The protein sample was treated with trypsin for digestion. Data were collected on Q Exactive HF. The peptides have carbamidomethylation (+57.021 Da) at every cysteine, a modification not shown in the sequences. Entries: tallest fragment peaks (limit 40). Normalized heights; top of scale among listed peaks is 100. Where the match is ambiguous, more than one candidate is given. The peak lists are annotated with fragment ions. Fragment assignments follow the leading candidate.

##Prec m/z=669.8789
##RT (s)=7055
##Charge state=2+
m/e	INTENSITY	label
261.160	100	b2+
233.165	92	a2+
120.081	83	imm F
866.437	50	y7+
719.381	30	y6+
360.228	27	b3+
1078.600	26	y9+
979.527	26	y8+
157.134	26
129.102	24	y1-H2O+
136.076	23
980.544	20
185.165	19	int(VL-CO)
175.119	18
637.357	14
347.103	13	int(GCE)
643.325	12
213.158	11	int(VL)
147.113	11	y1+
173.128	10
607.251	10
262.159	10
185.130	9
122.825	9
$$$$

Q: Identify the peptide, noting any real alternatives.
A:
* LFVLFGCEILK (99%)

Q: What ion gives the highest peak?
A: The m/z 261.160 peak is b2+, meaning the first 2 residues (LF), charge 1+.

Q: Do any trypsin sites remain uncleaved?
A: Count: 0.

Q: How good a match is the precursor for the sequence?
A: Calc. m/z 669.8781, error +1.1 ppm.